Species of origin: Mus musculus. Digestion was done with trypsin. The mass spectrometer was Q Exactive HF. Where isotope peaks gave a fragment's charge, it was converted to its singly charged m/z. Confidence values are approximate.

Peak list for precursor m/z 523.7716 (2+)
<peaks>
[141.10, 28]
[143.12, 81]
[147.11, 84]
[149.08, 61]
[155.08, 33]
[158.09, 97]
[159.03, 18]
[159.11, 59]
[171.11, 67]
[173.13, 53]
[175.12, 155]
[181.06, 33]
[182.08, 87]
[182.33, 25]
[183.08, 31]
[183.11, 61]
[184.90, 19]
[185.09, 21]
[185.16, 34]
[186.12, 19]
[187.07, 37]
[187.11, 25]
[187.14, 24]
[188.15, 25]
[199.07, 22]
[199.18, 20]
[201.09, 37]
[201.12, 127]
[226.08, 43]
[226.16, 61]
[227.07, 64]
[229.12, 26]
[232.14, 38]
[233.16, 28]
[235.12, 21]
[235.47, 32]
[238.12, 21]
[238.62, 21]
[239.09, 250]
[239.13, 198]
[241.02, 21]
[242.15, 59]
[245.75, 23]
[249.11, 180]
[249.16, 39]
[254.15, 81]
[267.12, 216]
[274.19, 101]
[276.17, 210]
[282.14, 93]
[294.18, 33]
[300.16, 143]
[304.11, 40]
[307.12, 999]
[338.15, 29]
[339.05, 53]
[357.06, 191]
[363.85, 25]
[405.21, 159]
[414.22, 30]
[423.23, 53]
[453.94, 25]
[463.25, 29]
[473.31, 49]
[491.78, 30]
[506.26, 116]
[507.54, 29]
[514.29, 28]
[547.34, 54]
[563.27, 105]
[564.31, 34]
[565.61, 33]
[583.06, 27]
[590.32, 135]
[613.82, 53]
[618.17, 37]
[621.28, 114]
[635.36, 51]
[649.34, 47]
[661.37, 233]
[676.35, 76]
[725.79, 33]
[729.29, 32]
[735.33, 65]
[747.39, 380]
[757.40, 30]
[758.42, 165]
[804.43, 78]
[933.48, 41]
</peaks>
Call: [+42.0106]-ASVALSEAEK
Confidence in the match: probable, 90%
Modifications: acetylation on the N-terminus; Calculated monoisotopic mass: 1045.5292 Da; From protein: Exosome complex exonuclease RRP42 (Exosc7, Q9D0M0); Protein positions: 2-11; Order not fixed by the main ion series: A1-S2, S6-E9
Annotated peaks: y_1 at 147.11, b_2-H2O at 183.08, b_2 at 201.09, b_3-H2O at 282.14, b_3 at 300.16, y_5 at 563.27, y_6 at 676.35, y_7 at 747.39